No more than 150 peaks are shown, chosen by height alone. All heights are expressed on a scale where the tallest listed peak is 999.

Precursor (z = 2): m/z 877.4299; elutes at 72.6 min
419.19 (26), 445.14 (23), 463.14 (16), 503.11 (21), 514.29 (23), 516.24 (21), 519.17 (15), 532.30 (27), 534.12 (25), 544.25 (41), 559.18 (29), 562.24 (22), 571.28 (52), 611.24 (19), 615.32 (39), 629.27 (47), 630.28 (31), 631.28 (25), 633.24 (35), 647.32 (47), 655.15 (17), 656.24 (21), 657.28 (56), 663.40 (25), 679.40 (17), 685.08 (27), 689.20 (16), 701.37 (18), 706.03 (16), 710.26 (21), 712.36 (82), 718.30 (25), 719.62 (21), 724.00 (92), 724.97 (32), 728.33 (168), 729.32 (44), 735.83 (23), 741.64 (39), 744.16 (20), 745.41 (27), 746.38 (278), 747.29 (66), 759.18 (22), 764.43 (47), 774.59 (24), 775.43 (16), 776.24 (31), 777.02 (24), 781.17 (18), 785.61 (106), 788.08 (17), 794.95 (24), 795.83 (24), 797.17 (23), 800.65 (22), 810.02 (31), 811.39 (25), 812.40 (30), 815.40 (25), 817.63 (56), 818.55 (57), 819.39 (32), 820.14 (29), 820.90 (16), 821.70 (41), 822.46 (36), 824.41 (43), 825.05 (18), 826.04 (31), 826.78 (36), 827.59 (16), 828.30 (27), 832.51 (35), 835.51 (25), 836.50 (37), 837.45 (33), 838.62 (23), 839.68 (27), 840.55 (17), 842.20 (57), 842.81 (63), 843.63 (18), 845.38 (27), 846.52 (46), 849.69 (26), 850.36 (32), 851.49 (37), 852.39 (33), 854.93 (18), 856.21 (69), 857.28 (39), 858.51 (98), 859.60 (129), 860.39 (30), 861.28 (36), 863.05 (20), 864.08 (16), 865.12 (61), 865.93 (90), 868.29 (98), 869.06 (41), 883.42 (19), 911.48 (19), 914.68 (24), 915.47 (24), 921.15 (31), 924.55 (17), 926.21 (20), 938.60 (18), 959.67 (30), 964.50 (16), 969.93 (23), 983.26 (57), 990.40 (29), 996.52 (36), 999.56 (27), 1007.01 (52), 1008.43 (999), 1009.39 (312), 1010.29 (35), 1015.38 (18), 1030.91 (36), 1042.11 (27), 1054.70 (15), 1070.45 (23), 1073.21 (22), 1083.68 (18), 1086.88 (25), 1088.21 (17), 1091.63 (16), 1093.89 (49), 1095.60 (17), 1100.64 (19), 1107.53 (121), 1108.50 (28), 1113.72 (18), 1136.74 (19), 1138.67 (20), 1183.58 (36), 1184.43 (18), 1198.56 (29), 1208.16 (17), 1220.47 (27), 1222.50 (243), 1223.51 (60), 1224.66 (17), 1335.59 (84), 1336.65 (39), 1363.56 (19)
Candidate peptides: {"LASFLDVPFTEEEEK": "99%"}
Share of listed intensity explained: 41%
Backbone bonds with an ion: 6 of 14
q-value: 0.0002
Neutral mass: 1752.845 Da
Matched peaks: 419.19: b4, 514.29: b5-H2O, 516.24: y4-H2O, 532.30: b5, 534.12: y4, 629.27: b6-H2O, 647.32: b6, 728.33: b7-H2O, 729.32: b7-H2O M+1, 746.38: b7, 785.61: y13^2, 868.29: precursor-H2O^2, 1008.43: y8, 1009.39: y8 M+1, 1107.53: y9, 1108.50: y9 M+1, 1222.50: y10, 1223.51: y10 M+1, 1335.59: y11, 1336.65: y11 M+1

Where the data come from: Proteolytic enzyme: trypsin. Fragmentation used: CID. Low-resolution MS/MS; allow 0.5 m/z on fragment masses.